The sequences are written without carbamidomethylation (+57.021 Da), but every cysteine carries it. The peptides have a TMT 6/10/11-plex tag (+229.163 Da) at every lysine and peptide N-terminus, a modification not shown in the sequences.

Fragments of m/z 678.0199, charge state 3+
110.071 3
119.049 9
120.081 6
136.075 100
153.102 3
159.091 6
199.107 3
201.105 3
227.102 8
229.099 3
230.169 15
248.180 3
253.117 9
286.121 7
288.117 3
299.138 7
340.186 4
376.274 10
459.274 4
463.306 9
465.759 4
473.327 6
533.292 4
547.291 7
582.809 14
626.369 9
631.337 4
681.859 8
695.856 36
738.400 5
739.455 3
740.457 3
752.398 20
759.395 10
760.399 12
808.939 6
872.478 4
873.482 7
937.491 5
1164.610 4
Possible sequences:
1) RHPYFYAPELLYYA (high)
Calculated monoisotopic mass: 2031.0457 Da | Error: -3.9 ppm | Bonds covered: 8 of 13 | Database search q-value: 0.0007 | Taxon: Bos taurus | Neutral mass: 2031.038 Da | Cleavage: one end was not made by the enzyme | Order taken from the database: R1-F5, Y13-A14
Peak identities:
m/z 136.075: Y immonium
m/z 695.856: b9^2
m/z 752.398: b10^2
m/z 230.169: cleaved tag
m/z 582.809: b7^2
m/z 253.117: y2
m/z 227.102: int(PE)
m/z 547.291: b6^2
m/z 808.939: b11^2
m/z 120.081: F immonium
m/z 1164.610: b7
m/z 340.186: int(PEL)
m/z 631.337: b8^2
m/z 465.759: b5^2
m/z 110.071: H immonium
m/z 199.107: int(PE-28)

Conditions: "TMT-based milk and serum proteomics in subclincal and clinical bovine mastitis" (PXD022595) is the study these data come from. Sample source (organism): Bos taurus. Sample conditions: material: serum. The enzyme used for digestion was trypsin. Instrument for these spectra: Q Exactive.